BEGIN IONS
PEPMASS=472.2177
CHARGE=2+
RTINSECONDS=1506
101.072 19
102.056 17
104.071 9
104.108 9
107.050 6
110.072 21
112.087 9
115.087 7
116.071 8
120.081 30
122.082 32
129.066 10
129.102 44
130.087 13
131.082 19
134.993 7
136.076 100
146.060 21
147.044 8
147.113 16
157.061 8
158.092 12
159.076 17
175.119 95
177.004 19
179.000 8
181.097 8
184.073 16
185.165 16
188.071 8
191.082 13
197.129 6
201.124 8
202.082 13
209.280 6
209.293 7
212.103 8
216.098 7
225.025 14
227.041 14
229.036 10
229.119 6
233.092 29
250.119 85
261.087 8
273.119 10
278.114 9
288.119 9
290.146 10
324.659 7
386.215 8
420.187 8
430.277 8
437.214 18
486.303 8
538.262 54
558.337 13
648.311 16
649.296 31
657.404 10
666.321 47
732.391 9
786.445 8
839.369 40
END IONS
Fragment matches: 175.12: y_1, 290.15: y_2, 437.21: y_3, 538.26: y_4, 666.32: y_5, 278.11: b_2, 158.09: y_1-17, 273.12: y_2-17, 420.19: y_3-17, 648.31: y_5-18, 649.30: y_5-17, 324.66: y_5-18^2, 261.09: b_2-17, 250.12: a_2, 101.07: imm. Q, 112.09: imm. R-17, 120.08: imm. F, 136.08: imm. Y
Candidate sequences:
* NYQTFDR | 0.99
PTMs: none
Calculated monoisotopic mass: 942.4195 Da
Neutral mass: 942.421 Da

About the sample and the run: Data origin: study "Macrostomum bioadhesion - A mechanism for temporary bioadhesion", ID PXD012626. The origin of the sample is Macrostomum lignano. Conditions of this sample: strain: DV1. Peptides were produced with trypsin as the protease. Fragmentation: HCD; instrument: Q Exactive.